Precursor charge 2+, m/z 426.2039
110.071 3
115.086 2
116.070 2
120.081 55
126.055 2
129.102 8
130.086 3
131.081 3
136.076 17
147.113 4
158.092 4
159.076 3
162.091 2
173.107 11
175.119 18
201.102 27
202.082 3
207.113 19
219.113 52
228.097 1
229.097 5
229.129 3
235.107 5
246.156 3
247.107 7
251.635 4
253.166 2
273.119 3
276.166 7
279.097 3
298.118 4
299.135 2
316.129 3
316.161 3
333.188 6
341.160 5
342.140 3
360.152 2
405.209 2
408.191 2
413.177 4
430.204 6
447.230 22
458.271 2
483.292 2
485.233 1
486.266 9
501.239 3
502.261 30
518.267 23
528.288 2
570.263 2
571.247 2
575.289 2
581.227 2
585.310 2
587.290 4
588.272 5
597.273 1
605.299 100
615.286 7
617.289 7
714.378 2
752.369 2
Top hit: [+42.0106]-GFSANSAR, 99%
Modified residues: acetylation on the N-terminus
Error: -0.1 ppm
Matched intensity: 65%
Backbone bonds with an ion: 7 of 7
Neutral mass: 850.393 Da
Annotated peaks:
- 120.081: imm. F
- 131.081: internal SA-CO
- 158.092: y1-NH3
- 159.076: internal SA
- 175.119: y1
- 202.082: internal NS
- 207.113: internal FS-CO
- 219.113: a2
- 229.097: b2-H2O
- 229.129: y2-NH3
- 235.107: internal FS
- 246.156: y2
- 247.107: b2
- 273.119: internal SAN
- 316.129: b3-H2O
- 316.161: y3-NH3
- 333.188: y3
- 360.152: internal SANS
- 430.204: y4-NH3
- 447.230: y4
- 501.239: y5-NH3
- 518.267: y5
- 587.290: y6-H2O
- 588.272: y6-NH3
- 605.299: y6
- 752.369: y7

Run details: The material is from Homo sapiens. Experimental condition: clinical group: histologically normal; time: adult; material: urinary bladder; extract: SDS-PAGE gel protein fractionation; method: gel fractionation, LTQ Orbitrap Elite; fraction: 01. Digestion protease: trypsin. Ion dissociation was performed by HCD.